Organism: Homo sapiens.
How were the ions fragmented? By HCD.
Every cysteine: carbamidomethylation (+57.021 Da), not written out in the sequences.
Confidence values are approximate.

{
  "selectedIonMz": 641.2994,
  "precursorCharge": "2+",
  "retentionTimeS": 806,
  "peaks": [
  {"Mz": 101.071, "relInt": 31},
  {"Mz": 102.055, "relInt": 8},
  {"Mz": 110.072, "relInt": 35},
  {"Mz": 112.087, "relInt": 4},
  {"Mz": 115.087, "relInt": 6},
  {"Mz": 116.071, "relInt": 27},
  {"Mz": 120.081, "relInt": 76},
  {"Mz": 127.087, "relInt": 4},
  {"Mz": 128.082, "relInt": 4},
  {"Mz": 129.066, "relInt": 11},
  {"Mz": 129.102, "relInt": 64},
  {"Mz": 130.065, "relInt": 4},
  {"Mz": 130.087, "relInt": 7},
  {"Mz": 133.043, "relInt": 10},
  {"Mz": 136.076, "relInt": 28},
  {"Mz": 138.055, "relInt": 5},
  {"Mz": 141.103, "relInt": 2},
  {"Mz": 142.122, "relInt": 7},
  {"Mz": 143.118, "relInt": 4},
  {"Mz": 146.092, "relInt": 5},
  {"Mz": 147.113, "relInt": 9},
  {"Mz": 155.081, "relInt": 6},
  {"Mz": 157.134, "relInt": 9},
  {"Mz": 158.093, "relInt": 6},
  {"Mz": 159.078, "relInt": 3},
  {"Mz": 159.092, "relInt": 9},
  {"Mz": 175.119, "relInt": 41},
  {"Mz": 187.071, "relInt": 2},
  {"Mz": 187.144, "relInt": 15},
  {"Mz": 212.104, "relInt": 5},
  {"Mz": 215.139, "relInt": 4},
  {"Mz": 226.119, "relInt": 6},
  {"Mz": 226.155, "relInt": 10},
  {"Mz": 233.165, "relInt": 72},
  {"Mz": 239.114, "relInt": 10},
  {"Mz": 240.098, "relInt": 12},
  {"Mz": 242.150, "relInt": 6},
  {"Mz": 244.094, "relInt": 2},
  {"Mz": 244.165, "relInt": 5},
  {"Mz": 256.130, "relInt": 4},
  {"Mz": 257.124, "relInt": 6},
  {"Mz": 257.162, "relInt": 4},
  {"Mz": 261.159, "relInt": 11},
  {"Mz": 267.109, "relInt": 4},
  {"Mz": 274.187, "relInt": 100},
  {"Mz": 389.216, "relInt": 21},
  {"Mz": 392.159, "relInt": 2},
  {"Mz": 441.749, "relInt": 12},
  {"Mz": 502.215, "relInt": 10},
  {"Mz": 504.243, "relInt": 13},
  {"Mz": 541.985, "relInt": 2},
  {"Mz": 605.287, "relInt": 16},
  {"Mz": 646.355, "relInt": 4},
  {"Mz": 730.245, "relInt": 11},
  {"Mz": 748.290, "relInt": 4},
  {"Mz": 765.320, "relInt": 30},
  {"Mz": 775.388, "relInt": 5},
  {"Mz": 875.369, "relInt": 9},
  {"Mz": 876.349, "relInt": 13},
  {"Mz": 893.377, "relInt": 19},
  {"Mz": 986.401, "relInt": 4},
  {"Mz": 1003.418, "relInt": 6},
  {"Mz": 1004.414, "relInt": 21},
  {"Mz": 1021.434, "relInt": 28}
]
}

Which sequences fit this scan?
1. FIQQCTDDVR: confident, 99%

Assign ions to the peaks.
175.119 is y1 +R; 274.187 is y2 +V; 504.243 is y4 +DD; 605.287 is y5 +T; 765.320 is y6 +C; 1021.434 is y8 +QQ; 261.159 is b2 +FI; 389.216 is b3 +Q; 893.377 is b7; 158.093 is y1-17; 257.162 is y2-17; 748.290 is y6-17; 1003.418 is y8-18; 1004.414 is y8-17; 502.215 is y8-18^2; 875.369 is b7-18; 876.349 is b7-17; 233.165 is a2; 242.150 is int. IQ; 257.124 is int. QQ; 101.071 is Q immonium; 112.087 is R-17 immonium; 120.081 is F immonium; 133.043 is C(cam) immonium

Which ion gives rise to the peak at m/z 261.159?
It is b2 at m/z 261.159: the first 2 residues (FI), charge 1+.